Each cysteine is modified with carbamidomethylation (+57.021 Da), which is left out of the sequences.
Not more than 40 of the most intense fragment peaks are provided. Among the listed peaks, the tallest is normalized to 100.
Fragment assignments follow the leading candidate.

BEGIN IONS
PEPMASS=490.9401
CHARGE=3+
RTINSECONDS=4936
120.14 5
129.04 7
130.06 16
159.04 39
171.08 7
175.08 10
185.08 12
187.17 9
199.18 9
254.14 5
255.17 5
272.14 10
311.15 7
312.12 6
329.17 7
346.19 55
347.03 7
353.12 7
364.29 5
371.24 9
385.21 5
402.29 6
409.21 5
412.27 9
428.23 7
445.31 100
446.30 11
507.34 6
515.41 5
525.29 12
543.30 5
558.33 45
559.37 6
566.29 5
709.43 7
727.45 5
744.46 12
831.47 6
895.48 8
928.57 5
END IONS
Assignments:
175.08,y1
346.19,y3
445.31,y4
558.33,y5
744.46,y6
831.47,y7
928.57,y8
171.08,b2
385.21,b4
543.30,b6
727.45,b8
364.29,b8^2
329.17,y3-NH3
428.23,y4-NH3
525.29,b6-H2O
709.43,b8-H2O
895.48,b9-H2O
272.14,y2-NH3 or b6^2
159.04,imm. W
446.30,y4 M+1
559.37,y5 M+1
Best hit: LGLTGTPSWIVGNR (near certain)
Modified residues: none; Theoretical neutral mass: 1469.7991 Da; Mass error: -0.4 ppm; Share of listed intensity explained: 73%; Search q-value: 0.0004; Neutral mass: 1469.798 Da; Order not shown by the fragments: L1-G2, L3-T4, G5-T6, G12-N13

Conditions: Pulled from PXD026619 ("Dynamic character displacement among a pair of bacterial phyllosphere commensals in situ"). Species in the dataset: Rhizobium sp. Leaf68 and Sphingomonas sp. Leaf257. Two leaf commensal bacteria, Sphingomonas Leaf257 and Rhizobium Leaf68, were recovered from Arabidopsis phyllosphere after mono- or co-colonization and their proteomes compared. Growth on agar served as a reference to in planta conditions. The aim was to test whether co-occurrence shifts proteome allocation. For digestion, trypsin was used. Measured on Orbitrap Fusion (HCD). MS2 resolution: low (0.5 m/z tolerance).